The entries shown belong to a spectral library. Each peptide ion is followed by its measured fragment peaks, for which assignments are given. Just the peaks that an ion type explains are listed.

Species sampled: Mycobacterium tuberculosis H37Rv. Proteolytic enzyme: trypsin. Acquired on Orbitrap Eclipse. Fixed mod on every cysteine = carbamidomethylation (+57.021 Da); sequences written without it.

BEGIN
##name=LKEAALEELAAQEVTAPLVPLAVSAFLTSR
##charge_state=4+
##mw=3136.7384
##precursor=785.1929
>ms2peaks
(120.081 12) "immonium F"
(157.133 3) "internal-AL-CO"
(169.098 4) "internal-AP"
(173.092 3) "internal-TA"
(175.119 11) "y1"
(183.149 56) "internal-PL-CO"
(185.129 4) "internal-AL"
(197.129 4) "internal-VP"
(201.123 4) "internal-VT"
(211.144 51) "internal-PL"
(243.135 6) "internal-LE"
(258.109 8) "internal-QE"
(262.152 7) "y2"
(271.141 6) "internal-AAQ"
(282.182 42) "internal-APL"
(310.214 18) "internal-PLV"
(329.145 3) "internal-AQE"
(329.184 3) "internal-KEA"
(357.179 6) "internal-QEV"
(363.200 17) "y3"
(372.179 4) "internal-LEE"
(381.251 16) "internal-APLV"
(442.272 4) "b4"
(443.216 4) "internal-ALEE"
(468.281 5) "internal-PLAVS"
(476.284 16) "y4"
(513.299 8) "b5"
(539.320 4) "internal-PLAVSA"
(581.339 28) "y11++"
(591.388 4) "internal-PLVPLA"
(623.354 42) "y5"
(626.388 6) "b6"
(694.391 39) "y6"
(698.869 10) "b13++"
(755.430 6) "b7"
(763.418 6) "y7-H2O"
(781.423 90) "y7"
(789.927 8) "b15-H2O++"
(825.441 6) "b16-H2O++"
(825.940 7) "b16-NH3++"
(834.451 3) "b16++"
(880.490 46) "y8"
(882.969 5) "b17++"
(884.471 15) "b8"
(939.516 4) "b18++"
(951.528 66) "y9"
(997.554 10) "b9"
(1064.612 20) "y10"
(1068.594 16) "b10"
(1139.629 12) "b11"
(1161.665 100) "y11"
(1267.696 6) "b12"
(1396.737 4) "b13"
(1470.871 5) "y14"
END
Probability: 0.99

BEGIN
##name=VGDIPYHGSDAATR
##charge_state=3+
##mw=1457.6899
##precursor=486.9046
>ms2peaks
(110.071 22) "immonium H"
(129.102 13) "a2"
(136.076 5) "immonium Y"
(157.097 11) "b2"
(175.119 23) "y1"
(272.125 36) "b3"
(383.197 6) "internal-GDIP"
(398.182 12) "internal-PYH"
(398.690 5) "y8-H2O++"
(399.191 5) "y8-H2O++ isotope"
(407.695 88) "y8++"
(418.241 24) "y4"
(489.228 20) "y9++"
(528.748 16) "y10-H2O++"
(533.272 7) "y5"
(537.754 100) "y10++"
(594.295 29) "y11++"
(620.299 10) "y6"
(677.323 85) "y7"
(680.322 33) "y13++"
(814.385 53) "y8"
(977.447 24) "y9"
(1074.498 42) "y10"
END
Probability: 0.99

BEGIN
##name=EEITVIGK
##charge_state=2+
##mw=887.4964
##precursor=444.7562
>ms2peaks
(129.102 40) "y1-H2O"
(130.086 14) "y1-NH3"
(147.113 19) "y1"
(186.124 17) "y2-H2O"
(187.107 7) "y2-NH3"
(204.134 100) "y2"
(231.098 29) "a2"
(241.082 21) "b2-H2O"
(259.093 14) "b2"
(317.220 84) "y3"
(354.169 9) "b3-H2O"
(371.230 6) "y7-H2O++"
(416.284 30) "y4"
(455.215 18) "b4-H2O"
(517.336 62) "y5"
(630.419 24) "y6"
END
Probability: 0.99

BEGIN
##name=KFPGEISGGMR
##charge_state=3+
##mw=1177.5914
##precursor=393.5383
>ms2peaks
(112.087 5) "immonium R-NH3"
(120.081 18) "immonium F"
(157.108 3) "y1-H2O"
(158.092 23) "y1-NH3"
(175.119 100) "y1"
(202.082 4) "internal-SGG"
(284.124 33) "internal-PGE"
(306.160 5) "y2"
(363.180 9) "y3"
(397.209 4) "internal-PGEI"
(420.202 27) "y4"
(431.190 5) "internal-FPGE"
(507.234 50) "y5"
(542.264 5) "b5-NH3"
(559.285 9) "b5"
END
Probability: 0.99

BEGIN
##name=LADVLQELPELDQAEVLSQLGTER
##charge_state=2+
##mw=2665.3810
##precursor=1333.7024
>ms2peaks
(175.119 22) "y1"
(185.129 12) "b2"
(187.108 23) "internal-DV-CO"
(215.105 11) "internal-DV"
(227.103 26) "internal-PE"
(242.150 42) "internal-LQ"
(258.108 34) "internal-QE"
(286.140 14) "internal-ADV"
(287.135 11) "y2-NH3"
(300.156 100) "b3"
(353.181 15) "internal-LQE-H2O"
(371.192 40) "internal-LQE"
(371.232 32) "a4"
(399.225 46) "b4"
(413.239 16) "internal-AEVL"
(455.214 20) "internal-PELD"
(462.232 34) "y4"
(484.281 13) "internal-LQEL"
(512.315 15) "b5"
(575.313 23) "y5"
(790.408 53) "y7"
(903.493 40) "y8"
(1002.560 36) "y9"
(1131.610 23) "y10"
(1202.635 22) "y11"
(1313.679 20) "y12-NH3"
(1330.699 56) "y12"
(1784.911 21) "y16"
END
Probability: 0.99